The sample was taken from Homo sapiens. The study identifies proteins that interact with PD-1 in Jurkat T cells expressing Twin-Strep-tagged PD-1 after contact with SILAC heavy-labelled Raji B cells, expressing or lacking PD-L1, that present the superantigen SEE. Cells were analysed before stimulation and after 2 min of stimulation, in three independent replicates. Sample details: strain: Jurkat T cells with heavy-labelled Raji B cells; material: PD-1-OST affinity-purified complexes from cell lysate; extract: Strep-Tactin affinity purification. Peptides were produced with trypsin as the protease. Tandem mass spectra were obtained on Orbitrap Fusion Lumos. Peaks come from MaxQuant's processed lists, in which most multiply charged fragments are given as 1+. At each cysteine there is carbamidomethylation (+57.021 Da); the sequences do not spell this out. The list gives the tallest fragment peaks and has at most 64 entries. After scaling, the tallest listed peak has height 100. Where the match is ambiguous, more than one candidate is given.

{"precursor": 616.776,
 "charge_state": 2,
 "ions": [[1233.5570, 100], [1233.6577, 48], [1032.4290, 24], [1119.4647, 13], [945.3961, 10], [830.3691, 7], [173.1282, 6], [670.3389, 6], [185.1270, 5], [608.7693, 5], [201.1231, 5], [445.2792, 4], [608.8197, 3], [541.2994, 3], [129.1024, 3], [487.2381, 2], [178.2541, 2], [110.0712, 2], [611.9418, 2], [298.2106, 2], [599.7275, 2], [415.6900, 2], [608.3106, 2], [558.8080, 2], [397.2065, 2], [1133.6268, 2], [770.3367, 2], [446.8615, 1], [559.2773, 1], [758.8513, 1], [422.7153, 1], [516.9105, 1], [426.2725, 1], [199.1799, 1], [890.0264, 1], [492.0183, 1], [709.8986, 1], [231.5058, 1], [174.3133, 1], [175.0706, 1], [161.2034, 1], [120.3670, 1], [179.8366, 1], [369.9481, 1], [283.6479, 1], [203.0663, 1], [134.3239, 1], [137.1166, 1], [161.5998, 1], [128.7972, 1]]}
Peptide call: LSSDCEDQIR[+10.0083]
Confidence: 99%
Modifications: a heavy SILAC label on R10
Formula: C41[13C]6H79N11[15N]4O21S
Bonds covered: 9 of 9
Source protein: Golgi apparatus protein 1 (GLG1, Q92896)
Position in protein: 980-989
Order taken from the database: none
Peaks accounted for: y8 1032.4290 | y9 1119.4647 | y7 945.3961 | y6 830.3691 | a2 173.1282 | y5 670.3389 | y1 185.1270 | b2 201.1231 | y4 541.2994 | y2 298.2106 | y6^2 415.6900 | y3 426.2725